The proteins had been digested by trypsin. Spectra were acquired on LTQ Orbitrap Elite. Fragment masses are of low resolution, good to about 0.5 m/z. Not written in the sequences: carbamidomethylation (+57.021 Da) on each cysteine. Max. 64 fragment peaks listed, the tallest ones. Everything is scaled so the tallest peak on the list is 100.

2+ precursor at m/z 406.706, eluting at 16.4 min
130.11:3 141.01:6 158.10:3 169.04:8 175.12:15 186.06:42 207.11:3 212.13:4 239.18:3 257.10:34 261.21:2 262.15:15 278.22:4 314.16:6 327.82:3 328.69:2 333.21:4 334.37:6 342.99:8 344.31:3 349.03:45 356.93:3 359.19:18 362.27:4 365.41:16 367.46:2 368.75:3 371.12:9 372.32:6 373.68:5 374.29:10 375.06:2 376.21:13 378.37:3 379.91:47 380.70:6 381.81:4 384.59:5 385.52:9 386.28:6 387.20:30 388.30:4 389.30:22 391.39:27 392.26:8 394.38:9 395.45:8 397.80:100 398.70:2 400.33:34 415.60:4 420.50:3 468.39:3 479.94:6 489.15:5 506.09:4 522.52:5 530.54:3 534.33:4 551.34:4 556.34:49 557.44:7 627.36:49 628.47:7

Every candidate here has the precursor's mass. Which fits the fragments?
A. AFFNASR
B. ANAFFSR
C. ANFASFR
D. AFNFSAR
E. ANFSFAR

Best fit: B
Matches among the b and y ions: 6 for A, 10 for B, 7 for C, 4 for D and 8 for E.

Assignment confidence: 99%
Peak assignments: y1 +R 175.12; y2 +S 262.15; y4 +FF 556.34; y5 +A 627.36; y6^2 +N 371.12; b2 +AN 186.06; b3 +A 257.10; b5 +FF 551.34; b2-NH3 169.04; b3-H2O 239.18; b4-NH3 387.20; b5-NH3 534.33; a4 376.21; p-H2O^2 397.80; b4-NH3 13C 388.30; y4 13C 557.44; y5 13C 628.47